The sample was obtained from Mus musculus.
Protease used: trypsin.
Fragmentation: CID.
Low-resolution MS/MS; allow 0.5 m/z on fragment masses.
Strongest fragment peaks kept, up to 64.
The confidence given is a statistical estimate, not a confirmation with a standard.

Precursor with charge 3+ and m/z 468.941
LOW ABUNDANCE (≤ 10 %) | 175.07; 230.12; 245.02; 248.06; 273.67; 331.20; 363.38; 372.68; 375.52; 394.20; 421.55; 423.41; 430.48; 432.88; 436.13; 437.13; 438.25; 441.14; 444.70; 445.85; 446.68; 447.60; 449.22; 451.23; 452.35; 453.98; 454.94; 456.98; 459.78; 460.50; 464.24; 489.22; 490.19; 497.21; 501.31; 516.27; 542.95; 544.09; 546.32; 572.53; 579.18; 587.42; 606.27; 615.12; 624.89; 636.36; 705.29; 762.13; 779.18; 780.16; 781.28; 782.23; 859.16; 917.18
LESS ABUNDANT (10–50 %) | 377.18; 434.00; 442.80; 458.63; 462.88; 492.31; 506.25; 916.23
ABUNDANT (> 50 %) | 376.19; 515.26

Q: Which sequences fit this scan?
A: [TMT6plex]-LQGSEDGLK[TMT6plex] - strong, 95%

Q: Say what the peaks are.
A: b8++ (515.26), y1+ (376.19), b8-H2O++ (506.25), prec-H2O+++ (462.88), b7++ or y7-H2O++ (458.63), y1+ M+1 (377.18), b7+ (916.23), y2+ (489.22), b7+ M+1 (917.18), y3+ (546.32), y4++ (331.20), y3++ (273.67), b5++ (372.68), y2+ M+1 (490.19)

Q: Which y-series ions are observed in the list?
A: y1, y2, y3 and y4.

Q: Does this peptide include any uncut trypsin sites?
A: No missed sites.